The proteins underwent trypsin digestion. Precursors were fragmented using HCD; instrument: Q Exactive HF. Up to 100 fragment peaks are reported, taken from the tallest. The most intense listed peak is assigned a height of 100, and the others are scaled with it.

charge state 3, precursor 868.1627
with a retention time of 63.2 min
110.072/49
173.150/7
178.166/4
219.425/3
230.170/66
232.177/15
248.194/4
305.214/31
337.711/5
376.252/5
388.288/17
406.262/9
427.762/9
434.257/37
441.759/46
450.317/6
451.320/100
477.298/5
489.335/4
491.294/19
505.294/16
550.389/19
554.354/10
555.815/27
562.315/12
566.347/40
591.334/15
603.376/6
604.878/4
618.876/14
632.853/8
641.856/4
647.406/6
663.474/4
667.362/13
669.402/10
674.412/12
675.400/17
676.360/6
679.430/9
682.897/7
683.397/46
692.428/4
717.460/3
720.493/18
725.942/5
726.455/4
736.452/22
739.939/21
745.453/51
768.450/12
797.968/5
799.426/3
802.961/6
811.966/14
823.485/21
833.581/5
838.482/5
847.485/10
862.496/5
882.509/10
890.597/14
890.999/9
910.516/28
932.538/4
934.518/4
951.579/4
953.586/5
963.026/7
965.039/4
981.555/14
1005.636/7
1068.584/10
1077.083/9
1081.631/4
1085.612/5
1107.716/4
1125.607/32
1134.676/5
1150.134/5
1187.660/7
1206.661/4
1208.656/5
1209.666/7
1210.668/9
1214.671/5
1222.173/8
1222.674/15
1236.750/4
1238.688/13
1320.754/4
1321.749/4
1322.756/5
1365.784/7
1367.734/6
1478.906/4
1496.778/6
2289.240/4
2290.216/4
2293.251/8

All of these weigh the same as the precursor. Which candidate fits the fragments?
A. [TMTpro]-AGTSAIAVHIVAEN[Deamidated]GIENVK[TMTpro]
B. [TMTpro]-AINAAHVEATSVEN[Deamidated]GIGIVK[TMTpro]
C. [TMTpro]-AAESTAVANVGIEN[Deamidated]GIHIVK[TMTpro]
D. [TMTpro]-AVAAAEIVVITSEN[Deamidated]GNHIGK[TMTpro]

Final answer: B, [TMTpro]-AINAAHVEATSVEN[Deamidated]GIGIVK[TMTpro]. b and y ion matches: 4 for A, 22 for B, 5 for C and 2 for D.

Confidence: 99%
Assignments:
110.072	Imm-H
305.214	intact tag
376.252	b1
441.759	b6 2+
451.320	y1
489.335	b2
491.294	b7 2+
550.389	y2
555.815	b8 2+
591.334	b9 2+
603.376	b3
632.853	b10-H2O 2+
641.856	b10 2+
663.474	y3
674.412	b4
676.360	b11-H2O 2+
717.460	a5
720.493	y4
745.453	b5
799.426	b13 2+
833.581	y5
862.496	prec-NH3 3+
882.509	b6
890.597	y6
965.039	y16 2+
1005.636	y7
1134.676	y8
1320.754	y10
1321.749	y10 isotope
1322.756	y10 2nd isotope